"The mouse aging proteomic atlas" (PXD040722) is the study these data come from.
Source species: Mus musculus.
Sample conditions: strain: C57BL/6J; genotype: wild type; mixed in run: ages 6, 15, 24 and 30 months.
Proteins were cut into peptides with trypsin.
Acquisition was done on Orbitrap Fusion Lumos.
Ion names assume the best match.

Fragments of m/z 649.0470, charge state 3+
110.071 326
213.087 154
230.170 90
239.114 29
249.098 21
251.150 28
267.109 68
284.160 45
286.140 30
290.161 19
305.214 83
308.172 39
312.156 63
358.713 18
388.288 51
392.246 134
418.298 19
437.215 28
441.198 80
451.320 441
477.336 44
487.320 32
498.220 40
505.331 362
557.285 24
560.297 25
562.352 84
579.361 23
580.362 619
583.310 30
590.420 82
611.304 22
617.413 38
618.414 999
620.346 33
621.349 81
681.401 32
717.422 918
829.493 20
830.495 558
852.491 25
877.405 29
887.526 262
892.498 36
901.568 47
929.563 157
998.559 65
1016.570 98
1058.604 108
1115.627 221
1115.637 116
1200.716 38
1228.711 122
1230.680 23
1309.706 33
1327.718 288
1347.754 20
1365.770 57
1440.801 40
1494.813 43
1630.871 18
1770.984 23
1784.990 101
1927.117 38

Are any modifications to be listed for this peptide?
Yes, this peptide carries a TMTpro tag on the N-terminus and a TMTpro tag on K12.

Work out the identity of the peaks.
y1 +K(+304.21) (451.320), y2 +E (580.362), y3 +H (717.422), y5 +GL (887.526), y6 +E (1016.570), y7 +V (1115.637), y9 +PD (1327.718), y10 +L (1440.801), b1 +(+304.21)-S (392.246), b2 +L (505.331), b3 +L (618.414), b5 +PD (830.495), b6 +V (929.563), b7 +E (1058.604), b8 +G (1115.627), b9 +L (1228.711), b10 +H (1365.770), b11 +E (1494.813), y2-H2O (562.352), y6-H2O (998.559), y9-H2O (1309.706), b2-H2O (487.320), b10-H2O (1347.754), a2 (477.336), a3 (590.420), a6 (901.568), a9 (1200.716), internal-PD (213.087), internal-HE-CO (239.114), internal-HE-H2O (249.098), internal-LH (251.150), internal-HE (267.109), internal-VEG (286.140), internal-GLH (308.172), internal-PDV (312.156), internal-EGLH (437.215), internal-PDVE (441.198), internal-PDVEG (498.220), internal-PDVEGL (611.304), imm. H (110.071), whole tag (305.214)

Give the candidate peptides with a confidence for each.
(+304.21)-SLLPDVEGLHEK(+304.21)
Posterior probability: 0.99

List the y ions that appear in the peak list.
y1, y2, y3, y5, y6, y7, y9 and y10.

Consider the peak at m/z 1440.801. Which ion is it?
The signal at m/z 1440.801 is annotated y10: the last 10 residues (LPDVEGLHEK), charge 1+.

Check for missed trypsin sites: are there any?
Missed cleavages: none.

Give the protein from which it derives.
Laminin subunit alpha-4 (Lama4, P97927), residues 341 to 352.